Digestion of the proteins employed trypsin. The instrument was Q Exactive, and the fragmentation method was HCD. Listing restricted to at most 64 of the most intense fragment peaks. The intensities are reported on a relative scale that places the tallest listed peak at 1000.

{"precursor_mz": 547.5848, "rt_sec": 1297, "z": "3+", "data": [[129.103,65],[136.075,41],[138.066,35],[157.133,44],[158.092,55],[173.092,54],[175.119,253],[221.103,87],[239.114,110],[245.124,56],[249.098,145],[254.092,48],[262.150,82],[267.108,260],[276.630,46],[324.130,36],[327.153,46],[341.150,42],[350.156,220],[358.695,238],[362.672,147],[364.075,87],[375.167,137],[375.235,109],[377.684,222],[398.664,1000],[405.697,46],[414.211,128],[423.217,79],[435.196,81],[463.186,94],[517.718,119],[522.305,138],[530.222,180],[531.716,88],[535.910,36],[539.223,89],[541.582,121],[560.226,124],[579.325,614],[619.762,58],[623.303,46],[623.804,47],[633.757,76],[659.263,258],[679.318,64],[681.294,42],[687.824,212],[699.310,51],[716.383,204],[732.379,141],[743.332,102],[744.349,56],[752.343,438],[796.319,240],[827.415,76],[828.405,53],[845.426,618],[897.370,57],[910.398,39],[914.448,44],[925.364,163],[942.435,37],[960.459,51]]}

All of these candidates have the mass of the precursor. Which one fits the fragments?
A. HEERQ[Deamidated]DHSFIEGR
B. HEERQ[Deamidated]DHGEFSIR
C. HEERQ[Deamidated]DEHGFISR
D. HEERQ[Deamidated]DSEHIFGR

C

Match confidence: 99%
Explained peaks: [(175.119, "y1"), (262.150, "y2"), (375.235, "y3"), (522.305, "y4"), (579.325, "y5"), (716.383, "y6"), (358.695, "y6^2+"), (845.426, "y7"), (423.217, "y7^2+"), (960.459, "y8"), (623.303, "y10^2+"), (687.824, "y11^2+"), (752.343, "y12^2+"), (267.108, "b2"), (276.630, "b4^2+"), (681.294, "b5"), (341.150, "b5^2+"), (796.319, "b6"), (398.664, "b6^2+"), (925.364, "b7"), (463.186, "b7^2+"), (531.716, "b8^2+"), (560.226, "b9^2+"), (633.757, "b10^2+"), (158.092, "y1-NH3"), (245.124, "y2-NH3"), (827.415, "y7-H2O"), (828.405, "y7-NH3"), (414.211, "y7-H2O^2+"), (942.435, "y8-H2O"), (743.332, "y12-H2O^2+"), (249.098, "b2-H2O"), (239.114, "a2"), (897.370, "a7"), (541.582, "parent-H2O^3+"), (324.130, "internal-EHG"), (530.222, "internal-ERQ[Deamidated]D"), (623.804, "y10^2+ isotope")]